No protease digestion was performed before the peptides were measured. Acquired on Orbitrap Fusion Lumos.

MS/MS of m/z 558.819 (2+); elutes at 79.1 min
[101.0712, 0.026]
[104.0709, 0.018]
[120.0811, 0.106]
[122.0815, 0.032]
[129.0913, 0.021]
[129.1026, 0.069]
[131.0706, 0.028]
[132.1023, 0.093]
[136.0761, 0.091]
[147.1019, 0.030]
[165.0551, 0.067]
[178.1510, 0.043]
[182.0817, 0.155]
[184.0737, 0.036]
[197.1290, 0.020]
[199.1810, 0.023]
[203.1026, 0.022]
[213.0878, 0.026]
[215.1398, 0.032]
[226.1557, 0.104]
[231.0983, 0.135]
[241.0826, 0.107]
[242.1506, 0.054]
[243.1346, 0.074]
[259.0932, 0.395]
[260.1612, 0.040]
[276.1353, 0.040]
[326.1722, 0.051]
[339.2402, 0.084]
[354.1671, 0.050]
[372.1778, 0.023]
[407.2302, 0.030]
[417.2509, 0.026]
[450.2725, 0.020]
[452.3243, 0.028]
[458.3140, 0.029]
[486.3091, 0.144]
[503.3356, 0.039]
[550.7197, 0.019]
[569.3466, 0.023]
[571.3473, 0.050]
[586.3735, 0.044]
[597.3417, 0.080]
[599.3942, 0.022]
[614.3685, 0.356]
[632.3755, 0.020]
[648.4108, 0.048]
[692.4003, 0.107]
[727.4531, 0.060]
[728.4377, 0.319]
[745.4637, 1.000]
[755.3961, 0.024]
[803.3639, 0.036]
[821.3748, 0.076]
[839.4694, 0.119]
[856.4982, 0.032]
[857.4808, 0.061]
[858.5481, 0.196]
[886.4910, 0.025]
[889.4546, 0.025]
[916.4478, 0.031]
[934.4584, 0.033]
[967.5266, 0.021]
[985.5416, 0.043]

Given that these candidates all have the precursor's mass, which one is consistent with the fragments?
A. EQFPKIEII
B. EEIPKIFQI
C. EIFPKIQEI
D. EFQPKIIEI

Candidate B.

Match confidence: 0.99
Peak identities: 132.1023 = y1+; 260.1612 = y2+; 407.2302 = y3+; 648.4108 = y5+; 745.4637 = y6+; 858.5481 = y7+; 259.0932 = b2+; 372.1778 = b3+; 857.4808 = b7+; 985.5416 = b8+; 242.1506 = y2-H2O+; 243.1346 = y2-NH3+; 728.4377 = y6-NH3+; 241.0826 = b2-H2O+; 354.1671 = b3-H2O+; 692.4003 = b6-H2O+; 839.4694 = b7-H2O+; 967.5266 = b8-H2O+; 231.0983 = a2+; 226.1557 = int. PK; 276.1353 = int. FQ; 339.2402 = int. IPK; 452.3243 = int. IPKI; 486.3091 = int. PKIF; 614.3685 = int. PKIFQ; 101.0712 = Imm-Q; 120.0811 = Imm-F